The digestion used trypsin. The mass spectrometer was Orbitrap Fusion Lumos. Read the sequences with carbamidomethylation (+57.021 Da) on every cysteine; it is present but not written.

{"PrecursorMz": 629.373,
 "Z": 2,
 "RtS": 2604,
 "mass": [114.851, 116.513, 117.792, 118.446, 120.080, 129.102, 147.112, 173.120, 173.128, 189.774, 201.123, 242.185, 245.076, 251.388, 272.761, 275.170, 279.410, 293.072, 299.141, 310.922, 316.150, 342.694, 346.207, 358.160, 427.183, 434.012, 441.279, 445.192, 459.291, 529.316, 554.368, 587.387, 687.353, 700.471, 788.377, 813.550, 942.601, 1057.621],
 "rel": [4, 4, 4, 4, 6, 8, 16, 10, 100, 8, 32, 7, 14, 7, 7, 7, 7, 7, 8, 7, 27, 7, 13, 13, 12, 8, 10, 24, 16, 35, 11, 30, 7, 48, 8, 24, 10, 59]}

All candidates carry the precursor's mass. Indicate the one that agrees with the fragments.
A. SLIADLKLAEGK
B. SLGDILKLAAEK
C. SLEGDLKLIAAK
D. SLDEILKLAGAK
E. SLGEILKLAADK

SLDEILKLAGAK (D).

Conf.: 99%
Assignments:
129.102 → y1-H2O
147.112 → y1
173.128 → a2
201.123 → b2
242.185 → LK internal
245.076 → DE internal
275.170 → y3
316.150 → b3
346.207 → y4
358.160 → LDE internal
427.183 → b4-H2O
445.192 → b4
459.291 → y5
529.316 → y10 2+
587.387 → y6
700.471 → y7
813.550 → y8
942.601 → y9
1057.621 → y10